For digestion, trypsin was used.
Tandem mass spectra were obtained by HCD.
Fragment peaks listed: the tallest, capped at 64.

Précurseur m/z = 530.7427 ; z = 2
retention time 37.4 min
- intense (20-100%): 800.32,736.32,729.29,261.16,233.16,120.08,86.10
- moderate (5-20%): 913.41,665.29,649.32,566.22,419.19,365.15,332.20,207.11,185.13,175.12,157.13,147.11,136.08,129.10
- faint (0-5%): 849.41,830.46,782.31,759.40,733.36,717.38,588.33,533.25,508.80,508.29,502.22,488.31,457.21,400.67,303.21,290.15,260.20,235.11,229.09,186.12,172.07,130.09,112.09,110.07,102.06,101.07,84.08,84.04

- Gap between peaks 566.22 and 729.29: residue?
  With a residue mass of 163.06, tyrosine (Y) matches the gap of 163.07.

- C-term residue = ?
  R, arginine.

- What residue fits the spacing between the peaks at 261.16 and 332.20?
  The difference is 71.04, which corresponds to alanine (A), residue mass 71.04.

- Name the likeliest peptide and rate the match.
  FLAYM[Oxidation]EDR, probability 0.99

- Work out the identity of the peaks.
  a2 233.16
immonium F 120.08
y6 800.32
immonium L/I 86.10
b2 261.16
y6-CH4SO 736.32
y5 729.29
y4 566.22
y1 175.12
y5-CH4SO 665.29
y7 913.41
b3 332.20
int LA-CO 157.13
y5^2+ 365.15
int LA 185.13
immonium Y 136.08
y3 419.19
int AY-CO 207.11
y2 290.15
y4-CH4SO 502.22
y7-CH4SO 849.41
y7^2+ 457.21
y6^2+ 400.67
int AY 235.11
immonium E 102.06
immonium E-H2O 84.04
immonium R-NH3 112.09
y6-H2O 782.31

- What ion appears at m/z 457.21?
  You are looking at y7^2+ at m/z 457.21, which corresponds to the last 7 residues (LAYMEDR), charge 2+.

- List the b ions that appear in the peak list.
  b2 and b3.

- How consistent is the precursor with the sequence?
  That is an error of +1.2 ppm, since the calculated m/z is 530.7420.